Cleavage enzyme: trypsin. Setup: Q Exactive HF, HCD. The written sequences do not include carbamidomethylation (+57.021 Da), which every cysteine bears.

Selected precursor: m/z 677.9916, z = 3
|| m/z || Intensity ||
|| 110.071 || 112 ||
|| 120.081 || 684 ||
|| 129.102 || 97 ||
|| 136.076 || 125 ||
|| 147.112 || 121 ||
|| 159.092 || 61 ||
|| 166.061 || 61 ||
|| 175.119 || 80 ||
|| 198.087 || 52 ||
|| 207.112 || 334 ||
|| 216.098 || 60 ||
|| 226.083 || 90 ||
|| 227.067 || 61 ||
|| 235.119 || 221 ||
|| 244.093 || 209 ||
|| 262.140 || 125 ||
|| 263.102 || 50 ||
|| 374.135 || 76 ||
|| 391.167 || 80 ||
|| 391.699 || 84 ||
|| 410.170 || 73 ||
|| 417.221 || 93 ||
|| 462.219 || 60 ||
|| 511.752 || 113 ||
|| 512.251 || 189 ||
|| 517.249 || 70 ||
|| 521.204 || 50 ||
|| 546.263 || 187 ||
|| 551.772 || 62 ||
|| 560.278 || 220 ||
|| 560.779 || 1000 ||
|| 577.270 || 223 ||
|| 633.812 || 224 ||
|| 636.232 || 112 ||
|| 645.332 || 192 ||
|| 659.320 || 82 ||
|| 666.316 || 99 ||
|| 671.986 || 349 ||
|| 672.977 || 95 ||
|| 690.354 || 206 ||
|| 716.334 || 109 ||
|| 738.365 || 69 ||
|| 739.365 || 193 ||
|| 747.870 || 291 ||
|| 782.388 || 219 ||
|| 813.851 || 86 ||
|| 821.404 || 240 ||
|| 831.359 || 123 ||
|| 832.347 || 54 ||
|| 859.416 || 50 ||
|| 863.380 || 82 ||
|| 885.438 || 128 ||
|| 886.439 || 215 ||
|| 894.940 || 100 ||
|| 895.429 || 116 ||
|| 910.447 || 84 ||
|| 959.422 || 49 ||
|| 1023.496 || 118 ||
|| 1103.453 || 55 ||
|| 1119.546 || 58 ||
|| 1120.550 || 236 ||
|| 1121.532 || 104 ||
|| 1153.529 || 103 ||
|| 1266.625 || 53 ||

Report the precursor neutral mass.
2030.953 Da = 3 × (m/z − 1.00728).

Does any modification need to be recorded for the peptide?
No modification to report.

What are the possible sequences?
QDFFDLLNEQHVEGGQR (confidence 99%)

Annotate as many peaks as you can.
110.071 is H immonium, 120.081 is F immonium, 175.119 is y1, 216.098 is a2, 226.083 is b2-H2O, 227.067 is b2-NH3, 244.093 is b2, 263.102 is DF internal, 374.135 is b3-NH3, 391.699 is y7^2, 410.170 is DFF internal, 417.221 is y4, 521.204 is b4-NH3, 546.263 is y5, 577.270 is y10^2, 633.812 is y11^2, 636.232 is b5-NH3, 645.332 is y6, 671.986 is p-H2O^3, 690.354 is y12^2, 747.870 is y13^2, 782.388 is y7, 821.404 is y14^2, 894.940 is y15^2, 910.447 is y8, 1153.529 is y10, 1266.625 is y11

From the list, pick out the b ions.
b2.

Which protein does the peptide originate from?
Transcription elongation regulator 1 (tcerg1b, A0A8D3B9X8), residues 783 to 799 (shared; other genes: 2).

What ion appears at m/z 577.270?
The ion y10^2 accounts for m/z 577.270: the last 10 residues (NEQHVEGGQR), charge 2+.